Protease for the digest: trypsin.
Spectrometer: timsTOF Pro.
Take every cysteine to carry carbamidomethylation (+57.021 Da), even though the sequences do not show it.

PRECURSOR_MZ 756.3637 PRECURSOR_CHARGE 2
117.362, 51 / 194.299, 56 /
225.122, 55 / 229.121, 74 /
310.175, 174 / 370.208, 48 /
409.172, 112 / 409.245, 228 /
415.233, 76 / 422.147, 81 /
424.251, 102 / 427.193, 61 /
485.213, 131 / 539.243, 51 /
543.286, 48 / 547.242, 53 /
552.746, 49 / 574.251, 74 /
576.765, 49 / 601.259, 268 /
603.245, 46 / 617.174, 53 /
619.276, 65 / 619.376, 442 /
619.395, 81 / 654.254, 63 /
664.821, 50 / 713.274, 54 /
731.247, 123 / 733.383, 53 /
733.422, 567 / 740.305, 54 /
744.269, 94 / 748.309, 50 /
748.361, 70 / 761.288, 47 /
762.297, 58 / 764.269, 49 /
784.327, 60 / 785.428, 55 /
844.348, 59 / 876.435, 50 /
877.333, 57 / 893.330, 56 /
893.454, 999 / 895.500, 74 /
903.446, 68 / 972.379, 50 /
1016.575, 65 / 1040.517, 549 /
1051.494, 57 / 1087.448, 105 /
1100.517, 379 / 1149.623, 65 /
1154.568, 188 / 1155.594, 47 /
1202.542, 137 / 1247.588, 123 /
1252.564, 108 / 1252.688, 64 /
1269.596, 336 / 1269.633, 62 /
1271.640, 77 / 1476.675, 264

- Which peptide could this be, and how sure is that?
  ELDNFCNPIVYK
Reliability: 0.99
Other possibilities: none in contention

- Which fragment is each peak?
  225.122: b2-H2O | 310.175: y2 | 409.245: y3 | 422.147: int NFC | 424.251: int NPIV | 485.213: int CNPI | 601.259: b5-H2O | 619.276: b5 | 619.376: y5 | 733.422: y6 | 761.288: b6-H2O | 876.435: y7-NH3 | 893.330: b7 | 893.454: y7 | 972.379: b8-H2O | 1040.517: y8 | 1154.568: y9 | 1202.542: b10 | 1252.564: y10-NH3 | 1269.596: y10

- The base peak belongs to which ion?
  mz=893.454; ion=y7; description=the last 7 residues (CNPIVYK), charge 1+

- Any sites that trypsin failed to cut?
  No.